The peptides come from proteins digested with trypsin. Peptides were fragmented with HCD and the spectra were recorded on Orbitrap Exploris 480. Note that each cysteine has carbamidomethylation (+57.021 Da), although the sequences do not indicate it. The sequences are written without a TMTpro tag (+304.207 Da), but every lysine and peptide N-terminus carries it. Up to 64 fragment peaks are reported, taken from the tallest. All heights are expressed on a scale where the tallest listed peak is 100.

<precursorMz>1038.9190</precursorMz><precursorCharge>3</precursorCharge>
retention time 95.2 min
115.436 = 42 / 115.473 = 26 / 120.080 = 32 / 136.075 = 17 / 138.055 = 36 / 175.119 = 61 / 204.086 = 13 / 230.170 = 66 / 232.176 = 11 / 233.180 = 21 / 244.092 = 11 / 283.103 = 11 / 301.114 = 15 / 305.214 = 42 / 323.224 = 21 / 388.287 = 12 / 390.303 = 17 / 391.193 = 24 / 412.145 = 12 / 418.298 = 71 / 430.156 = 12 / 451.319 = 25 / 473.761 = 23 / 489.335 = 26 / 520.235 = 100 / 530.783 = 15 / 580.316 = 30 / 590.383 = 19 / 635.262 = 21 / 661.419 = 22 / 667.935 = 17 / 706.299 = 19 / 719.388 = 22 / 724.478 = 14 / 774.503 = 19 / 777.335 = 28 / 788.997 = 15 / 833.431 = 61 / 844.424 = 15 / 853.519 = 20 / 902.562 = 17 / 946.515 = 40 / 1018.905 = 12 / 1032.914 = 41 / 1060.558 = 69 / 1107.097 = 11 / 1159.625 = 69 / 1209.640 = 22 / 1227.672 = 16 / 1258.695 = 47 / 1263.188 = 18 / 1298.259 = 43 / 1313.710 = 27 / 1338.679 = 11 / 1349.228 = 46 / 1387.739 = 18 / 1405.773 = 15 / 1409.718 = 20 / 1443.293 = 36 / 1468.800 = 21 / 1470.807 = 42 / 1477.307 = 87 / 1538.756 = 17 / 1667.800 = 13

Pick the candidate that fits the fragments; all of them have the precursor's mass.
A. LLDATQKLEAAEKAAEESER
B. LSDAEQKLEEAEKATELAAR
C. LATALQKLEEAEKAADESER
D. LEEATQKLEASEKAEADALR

(C)
The number of matched b and y ions is 7 for A, 4 for B, 28 for C and 4 for D.

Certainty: 99%
Assigned peaks: 520.235 -> y4, 418.298 -> b1, 175.119 -> y1, 1349.228 -> y19^2, 1298.259 -> b16^2, 305.214 -> intact tag, 1470.807 -> b19^2, 1032.914 -> precursor-H2O^3, 777.335 -> y7, 1313.710 -> y18^2, 489.335 -> b2, 391.193 -> y3, 661.419 -> b4, 1209.640 -> y8, 635.262 -> y5, 1409.718 -> y10, 853.519 -> b10^2, 590.383 -> b3, 706.299 -> y6, 774.503 -> b5, 1263.188 -> y17^2, 902.562 -> b6, 667.935 -> b7^2, 1538.756 -> y11, 390.303 -> a1, 1227.672 -> y16^2, 788.997 -> b9^2, 724.478 -> b8^2, 1667.800 -> y12, 1107.097 -> y14^2, 1338.679 -> y9